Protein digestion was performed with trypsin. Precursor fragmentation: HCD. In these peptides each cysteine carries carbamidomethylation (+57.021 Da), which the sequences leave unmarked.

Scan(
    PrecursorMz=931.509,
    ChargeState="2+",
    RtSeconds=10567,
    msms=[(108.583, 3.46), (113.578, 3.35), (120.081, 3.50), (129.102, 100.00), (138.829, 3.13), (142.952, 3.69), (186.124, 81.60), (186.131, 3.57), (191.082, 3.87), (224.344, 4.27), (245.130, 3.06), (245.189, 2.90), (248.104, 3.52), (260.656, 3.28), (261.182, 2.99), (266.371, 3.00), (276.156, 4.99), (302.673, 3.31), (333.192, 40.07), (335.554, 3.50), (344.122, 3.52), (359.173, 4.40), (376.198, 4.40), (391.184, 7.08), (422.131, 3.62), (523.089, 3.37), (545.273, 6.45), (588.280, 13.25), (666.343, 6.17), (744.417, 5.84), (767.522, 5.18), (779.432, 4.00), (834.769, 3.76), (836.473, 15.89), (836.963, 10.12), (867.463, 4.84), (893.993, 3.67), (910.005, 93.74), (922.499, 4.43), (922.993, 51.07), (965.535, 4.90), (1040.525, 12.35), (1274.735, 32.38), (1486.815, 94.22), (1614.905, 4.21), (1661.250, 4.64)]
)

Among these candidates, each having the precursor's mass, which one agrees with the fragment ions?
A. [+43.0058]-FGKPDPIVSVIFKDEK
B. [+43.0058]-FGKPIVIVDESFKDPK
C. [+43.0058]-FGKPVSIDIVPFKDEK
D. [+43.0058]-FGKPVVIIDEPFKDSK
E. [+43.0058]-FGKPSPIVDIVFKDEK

Result: A, [+43.0058]-FGKPDPIVSVIFKDEK.

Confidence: 0.99
Peaks accounted for:
mz,ion
120.081,imm. F
129.102,y1-H2O
191.082,b1
248.104,b2
276.156,y2
359.173,b3-NH3
376.198,b3
391.184,y3
588.280,b5
666.343,y5
779.432,y6
836.473,y15^2
922.499,precursor-H2O^2
922.993,precursor-NH3^2
965.535,y8
1274.735,y11
1486.815,y13
1614.905,y14